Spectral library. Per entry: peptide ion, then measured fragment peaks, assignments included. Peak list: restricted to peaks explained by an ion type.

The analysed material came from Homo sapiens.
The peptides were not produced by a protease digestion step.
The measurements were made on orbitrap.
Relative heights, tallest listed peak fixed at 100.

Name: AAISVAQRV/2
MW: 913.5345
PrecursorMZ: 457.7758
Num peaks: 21
72.082 16 imm. V
84.046 4 imm. Q-NH3
86.097 100 imm. L/I
115.087 12 a2
143.082 13 b2
157.134 3 internal AI-CO
159.113 2 internal SV-CO
173.129 6 internal IS-CO
183.113 4 internal IS-H2O
185.130 1 internal AI
187.108 5 internal SV
201.124 12 internal IS
256.166 6 b3
274.189 1 y2
343.198 2 b4
402.247 5 y3
473.285 38 y4
572.352 30 y5
641.367 1 b7
659.384 89 y6
772.468 14 y7
Confidence: 99%